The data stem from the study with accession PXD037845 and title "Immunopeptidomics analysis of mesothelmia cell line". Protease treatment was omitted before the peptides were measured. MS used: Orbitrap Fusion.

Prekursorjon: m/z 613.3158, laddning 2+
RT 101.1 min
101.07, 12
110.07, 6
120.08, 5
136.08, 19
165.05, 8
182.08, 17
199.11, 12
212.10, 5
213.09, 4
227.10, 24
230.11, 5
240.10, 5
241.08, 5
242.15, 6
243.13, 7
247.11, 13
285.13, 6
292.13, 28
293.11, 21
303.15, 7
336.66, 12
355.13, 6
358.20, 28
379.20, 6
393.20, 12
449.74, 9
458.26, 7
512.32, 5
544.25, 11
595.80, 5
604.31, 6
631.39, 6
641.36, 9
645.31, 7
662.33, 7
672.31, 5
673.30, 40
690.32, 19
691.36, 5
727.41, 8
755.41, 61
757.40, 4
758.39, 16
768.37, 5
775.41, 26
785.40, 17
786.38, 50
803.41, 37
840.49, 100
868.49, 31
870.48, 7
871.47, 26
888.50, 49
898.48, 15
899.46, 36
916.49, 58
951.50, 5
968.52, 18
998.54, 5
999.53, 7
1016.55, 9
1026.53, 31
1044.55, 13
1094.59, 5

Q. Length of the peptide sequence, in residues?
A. Its length is 9 residues.

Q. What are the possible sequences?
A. QEFRELLQY
Conf.: secure, 99%

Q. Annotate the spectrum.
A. 182.08 y1; 968.52 y7; 690.32 b5; 803.41 b6; 916.49 b7; 1044.55 b8; 292.13 y2-H2O; 293.11 y2-NH3; 951.50 y7-NH3; 240.10 b2-H2O; 241.08 b2-NH3; 544.25 b4-NH3; 672.31 b5-H2O; 673.30 b5-NH3; 336.66 b5-H2O^2+; 785.40 b6-H2O; 786.38 b6-NH3; 393.20 b6-H2O^2+; 898.48 b7-H2O; 899.46 b7-NH3; 449.74 b7-H2O^2+; 1026.53 b8-H2O; 101.07 a1; 230.11 a2; 662.33 a5; 775.41 a6; 888.50 a7; 1016.55 a8; 604.31 parent-H2O^2+; 242.15 int(LQ); 243.13 int(EL); 512.32 int(RELL); 120.08 Imm-F; 136.08 Imm-Y

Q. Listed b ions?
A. b5, b6, b7 and b8.

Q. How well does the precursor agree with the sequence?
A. The expected m/z is 613.3142, making the error +2.6 ppm.